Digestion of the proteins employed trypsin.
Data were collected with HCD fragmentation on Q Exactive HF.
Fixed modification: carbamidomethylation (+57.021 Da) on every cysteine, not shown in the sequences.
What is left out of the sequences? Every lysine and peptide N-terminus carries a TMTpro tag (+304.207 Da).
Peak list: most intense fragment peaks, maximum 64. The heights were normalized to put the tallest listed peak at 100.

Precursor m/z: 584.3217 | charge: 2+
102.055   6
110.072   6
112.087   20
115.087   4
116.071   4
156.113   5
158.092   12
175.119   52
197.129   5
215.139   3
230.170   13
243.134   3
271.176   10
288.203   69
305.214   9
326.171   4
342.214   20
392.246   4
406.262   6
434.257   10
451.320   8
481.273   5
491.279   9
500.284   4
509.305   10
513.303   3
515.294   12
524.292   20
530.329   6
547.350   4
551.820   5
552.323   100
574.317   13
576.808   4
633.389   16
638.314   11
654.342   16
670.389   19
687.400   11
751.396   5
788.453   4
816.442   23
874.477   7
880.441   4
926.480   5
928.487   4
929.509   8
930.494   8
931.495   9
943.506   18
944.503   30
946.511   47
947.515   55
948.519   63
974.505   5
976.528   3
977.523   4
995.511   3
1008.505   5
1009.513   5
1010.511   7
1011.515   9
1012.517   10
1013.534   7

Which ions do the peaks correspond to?
102.06 immonium E
112.09 immonium R-NH3
158.09 y1-NH3+
175.12 y1+
271.18 y2-NH3+
288.20 y2+
305.21 intact tag
406.26 a1+
434.26 b1+
491.28 b2+
513.30 y4-NH3+
530.33 y4+
552.32 prec-CH4SO++
574.32 b3-CH4SO+
638.31 b3+
670.39 y6-CH4SO+
687.40 b4-CH4SO+
751.40 b4+
816.44 b5-CH4SO+
880.44 b5+

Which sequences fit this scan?
1. EGM(ox)IELR (confidence 0.99)

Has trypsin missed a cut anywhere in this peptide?
Missed sites: 0.

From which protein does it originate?
Expressed protein (At2g44640, O80503), residues 441 to 447; the same sequence is also encoded elsewhere (other genes: 1).